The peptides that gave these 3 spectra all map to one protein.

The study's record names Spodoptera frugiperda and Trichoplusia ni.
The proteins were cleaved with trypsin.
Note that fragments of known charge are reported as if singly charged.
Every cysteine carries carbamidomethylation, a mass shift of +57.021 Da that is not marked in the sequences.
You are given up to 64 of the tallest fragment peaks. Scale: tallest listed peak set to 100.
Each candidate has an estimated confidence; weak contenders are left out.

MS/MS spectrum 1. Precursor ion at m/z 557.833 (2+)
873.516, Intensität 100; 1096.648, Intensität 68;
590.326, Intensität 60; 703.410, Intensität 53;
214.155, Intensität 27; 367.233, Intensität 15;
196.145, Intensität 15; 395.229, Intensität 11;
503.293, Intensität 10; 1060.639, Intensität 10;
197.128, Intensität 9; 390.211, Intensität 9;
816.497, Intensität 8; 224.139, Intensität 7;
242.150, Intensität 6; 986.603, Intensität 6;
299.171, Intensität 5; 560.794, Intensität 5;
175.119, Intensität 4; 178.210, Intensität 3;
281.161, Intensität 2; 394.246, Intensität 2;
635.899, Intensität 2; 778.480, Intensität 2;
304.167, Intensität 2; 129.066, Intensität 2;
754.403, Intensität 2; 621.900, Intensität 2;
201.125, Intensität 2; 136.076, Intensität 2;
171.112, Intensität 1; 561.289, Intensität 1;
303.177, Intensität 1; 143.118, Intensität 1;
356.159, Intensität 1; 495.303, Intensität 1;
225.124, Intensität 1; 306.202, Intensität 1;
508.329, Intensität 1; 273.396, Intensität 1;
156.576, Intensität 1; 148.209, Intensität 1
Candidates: {"QIGLLSLSQR": 0.99}
Matched peaks: 143.118 internal IG-CO | 171.112 internal IG | 175.119 y1 | 201.125 internal LS | 214.155 a2 | 224.139 b2-H2O | 225.124 b2-NH3 | 242.150 b2 | 281.161 b3-H2O | 299.171 b3 | 303.177 y2 | 390.211 y3 | 394.246 b4-H2O | 395.229 b4-NH3 | 503.293 y4 | 590.326 y5 | 703.410 y6 | 816.497 y7 | 873.516 y8 | 986.603 y9

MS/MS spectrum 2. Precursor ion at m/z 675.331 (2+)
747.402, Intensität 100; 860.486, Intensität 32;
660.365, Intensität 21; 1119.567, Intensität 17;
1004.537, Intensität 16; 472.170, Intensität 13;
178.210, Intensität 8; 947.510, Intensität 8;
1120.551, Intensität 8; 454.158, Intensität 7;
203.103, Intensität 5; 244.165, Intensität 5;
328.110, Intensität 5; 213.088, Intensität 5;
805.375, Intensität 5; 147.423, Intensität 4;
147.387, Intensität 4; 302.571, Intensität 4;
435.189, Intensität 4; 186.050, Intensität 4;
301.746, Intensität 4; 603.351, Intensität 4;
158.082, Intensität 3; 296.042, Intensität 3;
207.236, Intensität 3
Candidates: {"ETDGSISGSELVR": 0.99}
Matched peaks: 203.103 a2 | 213.088 b2-H2O | 328.110 b3-H2O | 472.170 b5-H2O | 603.351 y5 | 660.365 y6 | 747.402 y7 | 860.486 y8 | 947.510 y9 | 1004.537 y10 | 1119.567 y11

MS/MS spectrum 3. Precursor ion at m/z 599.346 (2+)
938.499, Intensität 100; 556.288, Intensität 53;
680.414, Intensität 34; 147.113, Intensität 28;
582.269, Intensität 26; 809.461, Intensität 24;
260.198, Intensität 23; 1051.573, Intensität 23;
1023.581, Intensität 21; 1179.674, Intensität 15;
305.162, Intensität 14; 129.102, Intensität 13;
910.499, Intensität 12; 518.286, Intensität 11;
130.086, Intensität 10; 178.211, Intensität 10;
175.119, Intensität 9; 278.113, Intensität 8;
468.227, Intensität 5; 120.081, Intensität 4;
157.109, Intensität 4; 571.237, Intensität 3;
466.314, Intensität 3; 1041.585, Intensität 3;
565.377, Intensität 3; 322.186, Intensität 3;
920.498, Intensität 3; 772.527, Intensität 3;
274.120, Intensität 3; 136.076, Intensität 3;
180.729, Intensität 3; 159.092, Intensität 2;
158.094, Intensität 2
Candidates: {"RPVLVDEEIK": 0.99}
Matched peaks: 129.102 y1-H2O | 130.086 y1-NH3 | 147.113 y1 | 260.198 y2 | 466.314 b4 | 518.286 y4 | 565.377 b5 | 680.414 b6 | 809.461 b7 | 910.499 a8 | 920.498 b8-H2O | 938.499 b8 | 1023.581 y9-H2O | 1041.585 y9 | 1051.573 b9

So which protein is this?
Neuroblastoma-amplified sequence-like isoform X1 (LOC113496663, A0A7E5VUD7, Trichoplusia ni).